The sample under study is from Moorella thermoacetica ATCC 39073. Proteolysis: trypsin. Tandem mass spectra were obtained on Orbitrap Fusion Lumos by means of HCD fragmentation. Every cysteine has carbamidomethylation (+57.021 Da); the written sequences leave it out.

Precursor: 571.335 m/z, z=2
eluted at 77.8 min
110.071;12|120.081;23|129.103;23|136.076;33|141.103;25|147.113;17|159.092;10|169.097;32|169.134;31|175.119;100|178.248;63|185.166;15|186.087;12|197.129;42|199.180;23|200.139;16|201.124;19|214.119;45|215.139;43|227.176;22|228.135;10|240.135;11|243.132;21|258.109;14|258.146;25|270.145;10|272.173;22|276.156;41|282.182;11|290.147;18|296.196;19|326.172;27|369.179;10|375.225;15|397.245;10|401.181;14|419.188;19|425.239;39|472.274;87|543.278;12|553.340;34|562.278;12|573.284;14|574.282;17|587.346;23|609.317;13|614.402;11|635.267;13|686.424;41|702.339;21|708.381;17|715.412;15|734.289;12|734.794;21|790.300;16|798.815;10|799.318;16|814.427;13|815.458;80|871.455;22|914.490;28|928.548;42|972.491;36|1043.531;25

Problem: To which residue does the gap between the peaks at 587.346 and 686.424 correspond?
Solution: The gap equals 99.078 and corresponds to valine (V), which has a residue mass of 99.068.

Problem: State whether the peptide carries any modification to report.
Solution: No reportable modification.

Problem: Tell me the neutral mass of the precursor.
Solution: The calculation (m/z − 1.00728) × 2 returns 1140.655 Da.

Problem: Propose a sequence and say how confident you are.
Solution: VNIEVDLLAR
Confidence in the match: confident, 99%

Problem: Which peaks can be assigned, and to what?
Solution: 175.119 -> y(1), 815.458 -> y(7), 214.119 -> b(2), 928.548 -> y(8), 686.424 -> y(6), 587.346 -> y(5)

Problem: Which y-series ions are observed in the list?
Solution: y1, y5, y6, y7 and y8.

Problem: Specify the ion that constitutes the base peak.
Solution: What appears at m/z 175.119 is y(1), namely the last residue (R), charge 1+.